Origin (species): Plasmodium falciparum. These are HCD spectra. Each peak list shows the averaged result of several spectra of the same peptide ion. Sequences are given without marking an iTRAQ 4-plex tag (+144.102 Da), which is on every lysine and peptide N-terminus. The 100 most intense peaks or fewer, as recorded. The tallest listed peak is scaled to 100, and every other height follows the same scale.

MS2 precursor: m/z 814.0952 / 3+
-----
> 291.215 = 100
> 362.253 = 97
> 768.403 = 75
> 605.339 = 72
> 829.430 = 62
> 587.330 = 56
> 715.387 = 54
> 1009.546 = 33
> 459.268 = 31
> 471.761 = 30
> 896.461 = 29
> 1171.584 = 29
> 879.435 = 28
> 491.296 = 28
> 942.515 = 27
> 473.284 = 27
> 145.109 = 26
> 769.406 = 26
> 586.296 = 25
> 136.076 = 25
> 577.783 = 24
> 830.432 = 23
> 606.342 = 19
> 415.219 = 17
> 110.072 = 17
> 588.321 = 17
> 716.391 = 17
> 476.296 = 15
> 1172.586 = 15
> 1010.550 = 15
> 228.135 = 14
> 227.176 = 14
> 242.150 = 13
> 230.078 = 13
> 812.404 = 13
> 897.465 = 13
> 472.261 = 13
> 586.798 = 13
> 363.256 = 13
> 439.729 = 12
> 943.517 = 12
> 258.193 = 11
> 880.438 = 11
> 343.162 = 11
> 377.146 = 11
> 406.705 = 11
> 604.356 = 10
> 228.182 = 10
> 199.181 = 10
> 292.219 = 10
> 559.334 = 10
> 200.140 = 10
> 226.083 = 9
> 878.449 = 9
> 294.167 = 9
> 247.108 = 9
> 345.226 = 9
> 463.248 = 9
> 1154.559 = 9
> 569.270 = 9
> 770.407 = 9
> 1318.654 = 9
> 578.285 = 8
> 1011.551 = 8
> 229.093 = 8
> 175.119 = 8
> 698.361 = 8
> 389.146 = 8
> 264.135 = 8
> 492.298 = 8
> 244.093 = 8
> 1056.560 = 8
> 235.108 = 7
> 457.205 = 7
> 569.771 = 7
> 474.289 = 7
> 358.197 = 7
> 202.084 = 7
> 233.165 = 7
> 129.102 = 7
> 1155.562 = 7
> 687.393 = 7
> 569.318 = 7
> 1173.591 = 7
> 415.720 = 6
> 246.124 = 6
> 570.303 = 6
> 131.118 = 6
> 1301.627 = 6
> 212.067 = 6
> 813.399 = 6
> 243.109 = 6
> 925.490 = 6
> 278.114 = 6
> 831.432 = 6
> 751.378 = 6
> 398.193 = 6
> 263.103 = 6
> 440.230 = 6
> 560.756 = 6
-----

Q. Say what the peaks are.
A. y1 = 291.22; y2 = 362.25; y3 = 491.30; y4 = 605.34; y5 = 768.40; y6 = 896.46; y7 = 1009.55; b1 = 258.19; b2 = 345.23; b3 = 459.27; b4 = 587.33; b5 = 715.39; b6 = 829.43; b7 = 942.52; b8 = 1056.56; b9 = 1171.58; b10 = 1318.65; y3-H2O = 473.28; y4-H2O++ = 294.17; y5-NH3 = 751.38; y6-H2O = 878.45; y6-NH3 = 879.44; y6-H2O++ = 439.73; b4-H2O = 569.32; b4-NH3 = 570.30; b5-NH3 = 698.36; b6-NH3 = 812.40; b7-NH3 = 925.49; b9-NH3 = 1154.56; b10-NH3 = 1301.63; a4 = 559.33; a5 = 687.39; int(II-CO) = 199.18; int(NL-CO) = 200.14; int(SN) = 202.08; int(NE-H2O) = 226.08; int(II) = 227.18; int(NL) = 228.14; int(ND) = 230.08; int(DF-CO) = 235.11; int(IQ) = 242.15; int(NQ) = 243.11; int(NE) = 244.09; int(DF) = 263.10; int(YN) = 278.11; int(LND) = 343.16; int(NDF) = 377.15; int(NLND) = 457.21; imm. Y = 136.08; cleaved tag = 145.11; y1 13C = 292.22; y2 13C = 363.26; y6-H2O++ 13C = 440.23; y3-H2O 13C = 474.29; y3 13C = 492.30; y4 13C = 606.34; b5 13C = 716.39; y5 13C = 769.41; y5 13C2 = 770.41; b6-NH3 13C = 813.40; b6 13C = 830.43; b6 13C2 = 831.43; y6-NH3 13C = 880.44; y6 13C = 897.47; b7 13C = 943.52; y7 13C = 1010.55; y7 13C2 = 1011.55; b9-NH3 13C = 1155.56; b9 13C = 1172.59; b9 13C2 = 1173.59

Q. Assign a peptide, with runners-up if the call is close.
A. {"LSNQQNLNDFIIQYNEAK": 0.99}

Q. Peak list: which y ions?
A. y1, y2, y3, y4, y5, y6 and y7.

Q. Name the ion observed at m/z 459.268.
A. m/z: 459.268 | Ion: b3 | Description: the first 3 residues (LSN), charge 1+

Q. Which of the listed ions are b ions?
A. b1, b2, b3, b4, b5, b6, b7, b8, b9 and b10.